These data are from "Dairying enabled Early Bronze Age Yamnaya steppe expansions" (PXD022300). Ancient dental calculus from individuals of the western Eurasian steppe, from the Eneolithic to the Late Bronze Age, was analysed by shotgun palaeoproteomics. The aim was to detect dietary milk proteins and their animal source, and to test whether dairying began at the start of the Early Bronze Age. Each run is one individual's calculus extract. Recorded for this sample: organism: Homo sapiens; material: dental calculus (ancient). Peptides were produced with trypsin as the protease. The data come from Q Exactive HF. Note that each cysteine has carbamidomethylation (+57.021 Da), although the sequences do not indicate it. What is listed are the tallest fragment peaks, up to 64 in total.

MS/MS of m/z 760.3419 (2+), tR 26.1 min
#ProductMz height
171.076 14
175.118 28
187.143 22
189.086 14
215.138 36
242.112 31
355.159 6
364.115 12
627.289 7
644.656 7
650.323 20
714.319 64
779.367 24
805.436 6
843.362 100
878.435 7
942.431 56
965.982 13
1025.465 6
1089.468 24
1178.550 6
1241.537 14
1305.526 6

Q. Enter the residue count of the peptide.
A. Peptide length = 13 residues.

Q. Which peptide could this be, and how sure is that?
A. LTSEM(ox)VESGM(ox)FTR
Posterior probability: 99%
Not ruled out: -

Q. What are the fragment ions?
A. 171.076 is internal TS-H2O | 175.118 is y1+ | 187.143 is a2+ | 189.086 is internal TS | 215.138 is b2+ | 364.115 is internal SEM(ox) | 627.289 is y5+ | 650.323 is y6-CH4SO+ | 714.319 is y6+ | 779.367 is y7-CH4SO+ | 843.362 is y7+ | 878.435 is y8-CH4SO+ | 942.431 is y8+ | 1025.465 is y9-CH4SO+ | 1089.468 is y9+ | 1241.537 is y11-CH4SO+

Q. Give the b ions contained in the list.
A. b2.